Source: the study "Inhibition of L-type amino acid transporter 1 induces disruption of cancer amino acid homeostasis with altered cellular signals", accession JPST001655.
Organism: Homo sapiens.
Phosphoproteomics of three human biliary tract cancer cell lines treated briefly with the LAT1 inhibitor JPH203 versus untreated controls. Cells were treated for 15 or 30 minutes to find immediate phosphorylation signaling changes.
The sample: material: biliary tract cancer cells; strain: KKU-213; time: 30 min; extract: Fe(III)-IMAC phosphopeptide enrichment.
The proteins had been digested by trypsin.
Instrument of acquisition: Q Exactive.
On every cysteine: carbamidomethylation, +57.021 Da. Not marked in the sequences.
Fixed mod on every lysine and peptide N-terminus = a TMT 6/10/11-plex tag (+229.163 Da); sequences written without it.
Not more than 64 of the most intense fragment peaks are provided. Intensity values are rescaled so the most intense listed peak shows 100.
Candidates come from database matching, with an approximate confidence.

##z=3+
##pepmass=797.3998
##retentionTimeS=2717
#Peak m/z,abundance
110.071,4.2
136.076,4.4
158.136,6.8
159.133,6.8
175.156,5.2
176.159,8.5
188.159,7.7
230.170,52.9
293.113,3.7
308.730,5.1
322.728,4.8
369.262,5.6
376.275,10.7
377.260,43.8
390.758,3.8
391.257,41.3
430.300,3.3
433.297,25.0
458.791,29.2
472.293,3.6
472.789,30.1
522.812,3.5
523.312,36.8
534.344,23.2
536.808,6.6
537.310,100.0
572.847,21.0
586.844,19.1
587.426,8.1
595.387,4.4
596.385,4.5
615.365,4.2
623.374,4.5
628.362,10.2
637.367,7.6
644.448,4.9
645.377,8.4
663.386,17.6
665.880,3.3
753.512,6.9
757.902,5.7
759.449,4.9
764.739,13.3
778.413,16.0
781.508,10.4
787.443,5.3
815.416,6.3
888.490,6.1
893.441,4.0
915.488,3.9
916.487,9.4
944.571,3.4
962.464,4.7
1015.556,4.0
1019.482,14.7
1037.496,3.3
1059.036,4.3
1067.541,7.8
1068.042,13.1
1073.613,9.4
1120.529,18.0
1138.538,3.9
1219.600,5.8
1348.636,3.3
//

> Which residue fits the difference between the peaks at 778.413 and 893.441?
The gap comes to 115.028. The residue that fits is aspartate (D), residue mass 115.027.

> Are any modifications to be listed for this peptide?
Yes - phosphorylation on S9.

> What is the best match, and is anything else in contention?
KGHYEVTGS[Phospho]DDETGK
Probability: 95%

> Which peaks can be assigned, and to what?
537.310 [b5++], 230.170 [cleaved tag], 391.257 [b3++], 472.789 [b4++], 433.297 [y2], 534.344 [y3], 586.844 [b6++], 1120.529 [y9-H3PO4], 663.386 [y4], 778.413 [y5], 1019.482 [y8-H3PO4], 764.739 [parent-H3PO4+++], 376.275 [y1], 781.508 [b3], 628.362 [b7-H2O++], 1073.613 [b5], 645.377 [y4-H2O], 587.426 [b1], 637.367 [b7++], 753.512 [a3], 815.416 [b11-H3PO4++], 1219.600 [y10-H3PO4], 757.902 [b10-H3PO4++], 644.448 [b2], 322.728 [b2++], 962.464 [y7-H3PO4], 136.076 [immonium Y], 110.071 [immonium H], 893.441 [y6], 293.113 [internal YE], 944.571 [b4], 665.880 [b8++], 1348.636 [y11-H3PO4]

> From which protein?
Neuroblast differentiation-associated protein AHNAK (AHNAK, Q09666), residues 5833 to 5847.

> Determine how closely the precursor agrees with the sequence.
Calculated m/z 797.3997 implies an error of +0.2 ppm.